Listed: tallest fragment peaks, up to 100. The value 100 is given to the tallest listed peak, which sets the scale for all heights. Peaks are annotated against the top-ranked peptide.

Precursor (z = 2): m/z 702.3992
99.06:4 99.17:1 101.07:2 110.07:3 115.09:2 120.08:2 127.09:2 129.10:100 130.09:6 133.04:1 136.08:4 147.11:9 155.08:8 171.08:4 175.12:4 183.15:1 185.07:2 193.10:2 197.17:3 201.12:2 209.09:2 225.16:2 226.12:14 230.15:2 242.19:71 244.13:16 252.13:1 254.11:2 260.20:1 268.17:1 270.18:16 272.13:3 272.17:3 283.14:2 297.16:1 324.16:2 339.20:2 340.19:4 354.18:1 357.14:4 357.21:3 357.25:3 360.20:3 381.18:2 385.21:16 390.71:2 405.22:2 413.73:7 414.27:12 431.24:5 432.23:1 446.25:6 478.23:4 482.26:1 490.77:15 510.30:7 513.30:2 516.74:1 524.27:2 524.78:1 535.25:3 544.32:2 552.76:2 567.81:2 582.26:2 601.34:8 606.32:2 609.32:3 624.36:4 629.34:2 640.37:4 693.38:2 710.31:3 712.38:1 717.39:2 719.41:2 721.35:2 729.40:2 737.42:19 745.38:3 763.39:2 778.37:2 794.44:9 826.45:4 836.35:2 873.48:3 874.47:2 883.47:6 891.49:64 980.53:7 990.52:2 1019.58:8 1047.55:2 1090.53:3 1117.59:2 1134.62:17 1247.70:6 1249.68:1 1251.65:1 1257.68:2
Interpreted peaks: y1 at 147.11; y2 at 260.20; y3 at 357.25; y4 at 414.27; y6 at 640.37; y7 at 737.42; y8 at 794.44; y9 at 891.49; y9²⁺ at 446.25; y10 at 1019.58; y10²⁺ at 510.30; y11 at 1134.62; y11²⁺ at 567.81; y12 at 1247.70; y12²⁺ at 624.36; b2 at 270.18; b3 at 385.21; b4 at 513.30; b9 at 990.52; b10 at 1047.55; b10²⁺ at 524.27; b12 at 1257.68; b12²⁺ at 629.34; y1-NH3 at 130.09; y7-H2O at 719.41; y9-H2O at 873.48; y9-NH3 at 874.47; y11-NH3 at 1117.59; a1 at 129.10; a2 at 242.19; a3 at 357.21; int. PG-CO at 127.09; int. PG at 155.08; int. DK at 244.13; int. PGP at 252.13; int. GPL at 268.17; int. PPE at 324.16; int. GPPE at 381.18; int. PGPPE at 478.23; int. PGPPEG at 535.25
Ranked matches:
1. (cam)-VLDKPGPPEGPLK (confidence 80%)

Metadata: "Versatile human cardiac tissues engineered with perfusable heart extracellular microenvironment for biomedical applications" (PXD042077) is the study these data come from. Species: Sus scrofa domesticus. Sample conditions: material: decellularized heart extracellular matrix hydrogel. Proteolysis: trypsin. MS/MS on Q Exactive HF, fragmentation by HCD.